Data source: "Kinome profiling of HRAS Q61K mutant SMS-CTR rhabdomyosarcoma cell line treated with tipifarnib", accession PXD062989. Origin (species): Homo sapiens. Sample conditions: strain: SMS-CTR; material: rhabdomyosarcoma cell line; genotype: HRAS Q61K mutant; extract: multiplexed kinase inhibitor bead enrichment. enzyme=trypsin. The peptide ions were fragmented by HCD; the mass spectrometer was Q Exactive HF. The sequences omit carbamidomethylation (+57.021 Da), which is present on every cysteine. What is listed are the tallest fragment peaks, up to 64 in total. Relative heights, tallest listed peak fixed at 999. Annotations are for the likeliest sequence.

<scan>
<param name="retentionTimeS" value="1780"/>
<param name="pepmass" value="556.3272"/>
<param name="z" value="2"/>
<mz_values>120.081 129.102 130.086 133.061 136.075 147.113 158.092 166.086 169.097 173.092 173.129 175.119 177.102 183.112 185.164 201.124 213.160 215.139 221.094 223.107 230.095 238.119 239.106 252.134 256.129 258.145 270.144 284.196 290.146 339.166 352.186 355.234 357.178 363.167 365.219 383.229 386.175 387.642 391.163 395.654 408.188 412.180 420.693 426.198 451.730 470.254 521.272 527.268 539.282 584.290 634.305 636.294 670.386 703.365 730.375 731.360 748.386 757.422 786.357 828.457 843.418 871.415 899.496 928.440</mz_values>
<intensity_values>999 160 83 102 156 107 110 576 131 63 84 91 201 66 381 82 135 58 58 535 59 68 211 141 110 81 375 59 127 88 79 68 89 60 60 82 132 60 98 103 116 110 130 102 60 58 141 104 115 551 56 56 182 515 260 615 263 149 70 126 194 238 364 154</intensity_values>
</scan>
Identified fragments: 158.092: y1-17, 175.119: y1, 185.164: a2, 213.160: b2, 284.196: b3, 355.234: b4, 670.386: y6, 757.422: y7, 828.457: y8, 899.496: y9
ID: LVAASPTLSPR (highly likely)
PTMs: none | Error: +0.1 ppm | Protein match: Serine/threonine-protein kinase N2 (PKN2, Q16513) | Neutral mass: 1110.640 Da | Cleavage: one end was not made by the enzyme